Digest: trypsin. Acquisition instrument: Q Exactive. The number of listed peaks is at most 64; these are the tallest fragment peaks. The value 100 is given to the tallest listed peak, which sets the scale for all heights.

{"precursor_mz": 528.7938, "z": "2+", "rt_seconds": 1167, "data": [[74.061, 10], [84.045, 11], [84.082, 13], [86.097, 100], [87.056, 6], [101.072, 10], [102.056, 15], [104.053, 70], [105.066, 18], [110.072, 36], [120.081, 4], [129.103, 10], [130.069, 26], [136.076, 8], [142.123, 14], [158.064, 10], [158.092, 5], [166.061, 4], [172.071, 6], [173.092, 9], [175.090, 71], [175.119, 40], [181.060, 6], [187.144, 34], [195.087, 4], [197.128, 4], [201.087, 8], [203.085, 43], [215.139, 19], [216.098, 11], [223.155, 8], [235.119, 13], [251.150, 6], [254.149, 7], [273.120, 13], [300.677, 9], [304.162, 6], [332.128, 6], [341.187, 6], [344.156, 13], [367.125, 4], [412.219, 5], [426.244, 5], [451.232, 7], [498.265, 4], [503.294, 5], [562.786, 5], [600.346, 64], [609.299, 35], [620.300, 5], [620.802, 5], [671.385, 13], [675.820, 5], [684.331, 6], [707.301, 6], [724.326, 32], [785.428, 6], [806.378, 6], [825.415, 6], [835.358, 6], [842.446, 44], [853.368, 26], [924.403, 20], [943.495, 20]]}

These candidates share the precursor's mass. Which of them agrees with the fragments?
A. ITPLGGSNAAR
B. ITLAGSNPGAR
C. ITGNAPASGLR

Choice C (ITGNAPASGLR). Per candidate, the matched b and y ions number 4 for A, 4 for B and 9 for C.

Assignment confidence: near certain, 99%
What each peak is: 175.12 [y1]; 503.29 [y5]; 600.35 [y6]; 300.68 [y6^2+]; 671.39 [y7]; 785.43 [y8]; 842.45 [y9]; 943.50 [y10]; 215.14 [b2]; 158.09 [y1-NH3]; 825.42 [y9-NH3]; 197.13 [b2-H2O]; 254.15 [b3-H2O]; 187.14 [a2]; 216.10 [internal-ASG]; 273.12 [internal-TGN]; 344.16 [internal-TGNA]; 74.06 [imm(T)]; 86.10 [imm(L/I)]; 87.06 [imm(N)]
Probable second peptide in the scan: MAEDGTFER/2 at m/z 528.23, with 203.09 [b2]; 304.16 [y2]; 332.13 [b3]; 451.23 [y3]; 609.30 [y5]; 724.33 [y6]; 853.37 [y7]; 924.40 [y8]